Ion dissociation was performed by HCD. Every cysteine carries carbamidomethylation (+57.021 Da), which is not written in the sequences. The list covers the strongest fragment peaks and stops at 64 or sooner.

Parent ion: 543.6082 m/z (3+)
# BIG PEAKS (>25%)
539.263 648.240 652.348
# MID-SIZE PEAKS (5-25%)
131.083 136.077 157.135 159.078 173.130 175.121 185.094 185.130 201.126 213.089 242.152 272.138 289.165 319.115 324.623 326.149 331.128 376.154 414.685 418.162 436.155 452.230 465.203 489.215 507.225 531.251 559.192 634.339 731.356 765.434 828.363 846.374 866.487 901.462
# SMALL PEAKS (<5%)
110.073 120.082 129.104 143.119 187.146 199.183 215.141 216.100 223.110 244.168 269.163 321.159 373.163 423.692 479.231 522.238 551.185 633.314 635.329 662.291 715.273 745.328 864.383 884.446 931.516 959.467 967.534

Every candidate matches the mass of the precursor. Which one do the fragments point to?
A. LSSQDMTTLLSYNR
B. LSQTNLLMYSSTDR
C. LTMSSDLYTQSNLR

Best fit: A

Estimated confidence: almost certain, 99%
Fragment matches: 136.077 is imm. Y; 173.130 is a2; 175.121 is y1; 187.146 is internal TL-CO; 201.126 is b2; 215.141 is internal TL; 216.100 is internal SQ; 272.138 is y2-NH3; 289.165 is y2; 331.128 is internal SQD; 418.162 is internal SSQD; 452.230 is y3; 522.238 is y4-NH3; 531.251 is b5; 539.263 is y4; 634.339 is y5-H2O; 652.348 is y5; 662.291 is b6; 745.328 is b7-H2O; 765.434 is y6; 846.374 is b8-H2O; 864.383 is b8; 866.487 is y7; 959.467 is b9-H2O; 967.534 is y8